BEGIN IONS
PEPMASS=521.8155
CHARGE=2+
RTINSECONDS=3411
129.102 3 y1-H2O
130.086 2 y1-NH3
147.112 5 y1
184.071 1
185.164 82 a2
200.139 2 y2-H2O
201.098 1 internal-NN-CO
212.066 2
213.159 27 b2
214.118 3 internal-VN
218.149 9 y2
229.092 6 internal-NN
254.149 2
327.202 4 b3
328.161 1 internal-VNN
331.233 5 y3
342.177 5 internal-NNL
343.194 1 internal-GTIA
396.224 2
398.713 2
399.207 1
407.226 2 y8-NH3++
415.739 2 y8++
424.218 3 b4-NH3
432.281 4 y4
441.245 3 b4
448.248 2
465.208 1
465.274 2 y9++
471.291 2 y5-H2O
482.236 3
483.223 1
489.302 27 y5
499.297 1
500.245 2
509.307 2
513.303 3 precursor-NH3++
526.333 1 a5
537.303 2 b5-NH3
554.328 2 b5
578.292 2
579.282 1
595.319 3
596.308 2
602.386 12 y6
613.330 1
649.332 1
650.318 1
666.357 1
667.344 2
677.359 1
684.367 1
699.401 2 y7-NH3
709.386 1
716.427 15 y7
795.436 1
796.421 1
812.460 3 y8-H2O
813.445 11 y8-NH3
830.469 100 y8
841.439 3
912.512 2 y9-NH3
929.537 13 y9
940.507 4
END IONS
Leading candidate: LVNNLGTIAK (0.99)
Modifications: none; Monoisotopic mass: 1041.6182 Da; Precursor error: -1.7 ppm; Backbone bonds with an ion: 9 of 9; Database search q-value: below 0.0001

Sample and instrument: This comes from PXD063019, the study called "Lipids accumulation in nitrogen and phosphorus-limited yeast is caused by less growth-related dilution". The study covers Yarrowia lipolytica and Rhodotorula toruloides. Sample conditions: strain: IFO0880; material: cells; method: label-free data-dependent acquisition, Orbitrap Fusion Lumos. The sample was digested using trypsin. Peptides were fragmented with HCD.